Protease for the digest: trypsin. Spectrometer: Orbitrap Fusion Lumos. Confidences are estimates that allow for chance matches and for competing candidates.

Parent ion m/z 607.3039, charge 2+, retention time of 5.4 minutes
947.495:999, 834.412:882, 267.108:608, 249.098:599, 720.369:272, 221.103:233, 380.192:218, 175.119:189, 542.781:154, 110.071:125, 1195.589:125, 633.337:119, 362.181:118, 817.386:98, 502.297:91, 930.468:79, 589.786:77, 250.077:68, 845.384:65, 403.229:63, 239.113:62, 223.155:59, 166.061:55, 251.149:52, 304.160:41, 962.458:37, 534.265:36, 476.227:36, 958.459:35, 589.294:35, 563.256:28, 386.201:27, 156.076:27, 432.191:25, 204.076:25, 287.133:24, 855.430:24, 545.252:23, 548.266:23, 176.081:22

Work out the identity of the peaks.
175.12 (y1 +R) | 304.16 (y2 +E) | 403.23 (y3 +V) | 502.30 (y4 +V) | 633.34 (y5 +M) | 720.37 (y6 +S) | 834.41 (y7 +N) | 947.50 (y8 +L) | 542.78 (y9^2+ +H) | 267.11 (b2 +EH) | 380.19 (b3 +L) | 287.13 (y2-NH3) | 386.20 (y3-NH3) | 817.39 (y7-NH3) | 930.47 (y8-NH3) | 534.27 (y9-NH3^2+) | 249.10 (b2-H2O) | 362.18 (b3-H2O) | 476.23 (b4-H2O) | 563.26 (b5-H2O) | 239.11 (a2) | 223.16 (int(HL-CO)) | 251.15 (int(HL)) | 432.19 (int(NSMV)) | 110.07 (imm. H)

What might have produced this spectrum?
EHLNSMVVER
Confidence: 99%
Alternative assignments: -